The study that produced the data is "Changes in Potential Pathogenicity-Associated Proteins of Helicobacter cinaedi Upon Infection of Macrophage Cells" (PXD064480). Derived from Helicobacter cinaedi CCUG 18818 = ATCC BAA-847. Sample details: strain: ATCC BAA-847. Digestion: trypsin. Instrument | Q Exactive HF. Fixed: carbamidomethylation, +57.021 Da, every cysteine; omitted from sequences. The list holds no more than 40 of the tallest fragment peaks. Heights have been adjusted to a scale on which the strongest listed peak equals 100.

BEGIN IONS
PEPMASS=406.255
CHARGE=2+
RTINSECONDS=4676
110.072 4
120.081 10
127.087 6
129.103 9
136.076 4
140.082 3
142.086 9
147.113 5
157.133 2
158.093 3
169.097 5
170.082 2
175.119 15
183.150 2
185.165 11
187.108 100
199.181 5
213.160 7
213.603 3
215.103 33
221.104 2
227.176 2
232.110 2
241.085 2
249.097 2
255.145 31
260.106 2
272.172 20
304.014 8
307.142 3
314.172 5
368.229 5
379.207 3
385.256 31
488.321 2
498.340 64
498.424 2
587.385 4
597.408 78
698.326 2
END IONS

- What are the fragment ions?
  y1 175.119, y2 272.172, y3 385.256, y4 498.340, y5 597.408, b2 215.103, b3 314.172, y1-NH3 158.093, y2-NH3 255.145, y3-NH3 368.229, a2 187.108, VL-CO internal 185.165, LL-CO internal 199.181, VL internal 213.160, LL internal 227.176

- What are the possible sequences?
  * DVVLLPR (firm)

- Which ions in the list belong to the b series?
  b2 and b3.